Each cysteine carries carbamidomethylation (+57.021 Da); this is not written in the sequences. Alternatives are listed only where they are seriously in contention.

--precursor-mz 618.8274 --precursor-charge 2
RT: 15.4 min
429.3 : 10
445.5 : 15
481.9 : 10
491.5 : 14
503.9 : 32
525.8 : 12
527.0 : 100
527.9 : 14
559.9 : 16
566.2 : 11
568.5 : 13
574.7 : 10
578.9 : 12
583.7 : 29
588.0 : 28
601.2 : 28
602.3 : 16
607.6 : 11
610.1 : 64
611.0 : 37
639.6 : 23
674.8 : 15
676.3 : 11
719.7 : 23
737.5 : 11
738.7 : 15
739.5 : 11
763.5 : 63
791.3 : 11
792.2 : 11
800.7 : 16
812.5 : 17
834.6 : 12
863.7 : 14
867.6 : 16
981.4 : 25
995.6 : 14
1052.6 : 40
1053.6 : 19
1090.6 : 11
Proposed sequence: ALADEYEAKVK [very high]
Modified residues: none; Elemental formula: C55H89N13O19; Error: +0.4 ppm; Explained intensity: 36%; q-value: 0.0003; Organism: Rattus norvegicus; Order taken from the database: A1-L2, D4-E5, Y6-E7, A8-V10
Peaks accounted for: 445.5 is y4, 491.5 is y8²⁺, 527.0 is y9²⁺, 574.7 is y5 or y10-H2O²⁺, 610.1 is prec-H2O²⁺, 737.5 is y6, 981.4 is y8, 1052.6 is y9, 1053.6 is y9 iso1, 1090.6 is b10

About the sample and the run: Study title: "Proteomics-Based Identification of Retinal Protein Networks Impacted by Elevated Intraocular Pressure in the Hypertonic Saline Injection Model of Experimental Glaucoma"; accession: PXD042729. Sample from Rattus norvegicus. Experimental condition: strain: Brown Norway; material: retina. The digest was prepared with trypsin. The experiment used LTQ Orbitrap Velos as its mass spectrometer. Expect fragment mass errors of up to 0.5 m/z.